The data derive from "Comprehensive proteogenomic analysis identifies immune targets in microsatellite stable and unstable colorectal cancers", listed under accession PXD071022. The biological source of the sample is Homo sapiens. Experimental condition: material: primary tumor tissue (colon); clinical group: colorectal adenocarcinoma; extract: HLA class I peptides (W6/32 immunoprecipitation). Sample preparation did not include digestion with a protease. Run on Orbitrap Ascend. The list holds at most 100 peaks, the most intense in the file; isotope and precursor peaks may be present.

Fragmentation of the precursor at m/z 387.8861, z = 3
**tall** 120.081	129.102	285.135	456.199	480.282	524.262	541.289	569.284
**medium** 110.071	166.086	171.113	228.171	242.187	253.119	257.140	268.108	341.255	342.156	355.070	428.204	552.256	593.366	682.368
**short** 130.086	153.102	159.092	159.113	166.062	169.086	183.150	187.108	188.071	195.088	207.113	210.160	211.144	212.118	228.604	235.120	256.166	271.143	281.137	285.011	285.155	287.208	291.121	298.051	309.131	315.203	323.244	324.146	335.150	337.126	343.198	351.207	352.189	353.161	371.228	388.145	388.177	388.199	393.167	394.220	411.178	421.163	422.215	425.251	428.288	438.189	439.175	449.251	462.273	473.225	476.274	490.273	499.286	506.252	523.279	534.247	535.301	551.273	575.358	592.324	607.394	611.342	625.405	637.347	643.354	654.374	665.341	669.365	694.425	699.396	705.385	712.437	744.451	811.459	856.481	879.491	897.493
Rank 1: FHGNIIKVSF
Probability correct: 99%
Runners-up: none close
Molecular formula: C56H84N14O13; Calculated mass: 1160.6342 Da; Share of listed intensity explained: 65%; Bond coverage: 8 of 9; Protein match: TATA-binding protein-associated factor 2N (TAF15, Q92804); Protein positions: 308-317; Taxon: Homo sapiens; Neutral mass: 1160.636 Da; Stretches of unproven order: F1-H2
Explained peaks: 110.071 (imm H), 120.081 (imm F), 159.113 (internal-VS-CO), 166.086 (y1), 187.108 (internal-VS), 195.088 (internal-HG), 228.171 (internal-KV), 228.604 (b4^2), 242.187 (internal-IK), 253.119 (y2), 257.140 (a2), 285.135 (b2), 285.155 (internal-GNI), 309.131 (internal-HGN), 315.203 (internal-KVS), 324.146 (b3-H2O), 341.255 (internal-IKV), 342.156 (b3), 352.189 (y3), 422.215 (internal-HGNI), 428.204 (a4), 428.288 (internal-IKVS), 438.189 (b4-H2O), 439.175 (b4-NH3), 456.199 (b4), 462.273 (y4-H2O), 480.282 (y4), 490.273 (b9-NH3^2), 541.289 (a5), 551.273 (b5-H2O), 552.256 (b5-NH3), 569.284 (b5), 575.358 (y5-H2O), 593.366 (y5), 654.374 (a6), 665.341 (b6-NH3), 682.368 (b6)